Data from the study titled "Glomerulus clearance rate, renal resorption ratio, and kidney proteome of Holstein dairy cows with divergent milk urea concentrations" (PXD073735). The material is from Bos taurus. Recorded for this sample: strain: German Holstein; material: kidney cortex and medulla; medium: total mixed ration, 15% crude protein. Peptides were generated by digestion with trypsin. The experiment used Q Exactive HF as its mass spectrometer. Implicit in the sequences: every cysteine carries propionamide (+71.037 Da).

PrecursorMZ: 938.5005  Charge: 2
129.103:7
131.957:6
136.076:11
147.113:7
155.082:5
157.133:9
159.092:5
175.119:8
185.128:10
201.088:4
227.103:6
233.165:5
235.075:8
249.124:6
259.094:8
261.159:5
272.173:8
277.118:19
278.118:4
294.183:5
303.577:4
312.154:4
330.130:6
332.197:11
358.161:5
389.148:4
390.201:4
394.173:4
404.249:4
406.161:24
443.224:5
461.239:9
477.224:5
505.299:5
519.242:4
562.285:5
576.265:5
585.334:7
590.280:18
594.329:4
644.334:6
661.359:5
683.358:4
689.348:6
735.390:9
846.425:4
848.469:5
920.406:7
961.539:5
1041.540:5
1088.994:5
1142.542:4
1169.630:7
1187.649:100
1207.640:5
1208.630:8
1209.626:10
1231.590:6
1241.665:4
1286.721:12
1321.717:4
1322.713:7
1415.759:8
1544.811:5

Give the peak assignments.
147.113 → y1 +K
404.249 → y3 +EK
505.299 → y4 +T
735.390 → y6 +TE
848.469 → y7 +L
1187.649 → y10 +PEL
594.329 → y10^2
1286.721 → y11 +V
1415.759 → y12 +E
1544.811 → y13 +E
185.128 → b2 +AL
332.197 → b3 +F
461.239 → b4 +E
590.280 → b5 +E
689.348 → b6 +V
129.103 → y1-H2O
1169.630 → y10-H2O
443.224 → b4-H2O
157.133 → a2
562.285 → a5
661.359 → a6
227.103 → PE internal
233.165 → LF-CO internal
249.124 → FE-CO internal
259.094 → EE internal
261.159 → LF internal
277.118 → FE internal
358.161 → EEV internal
390.201 → LFE internal
406.161 → FEE internal
519.242 → LFEE internal
683.358 → PELLTE internal

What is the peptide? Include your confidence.
* ALFEEVPELLTETEKK - confident

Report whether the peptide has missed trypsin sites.
Missed sites: 1, after K15.

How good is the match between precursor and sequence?
Computed m/z 938.5011, giving -0.7 ppm error.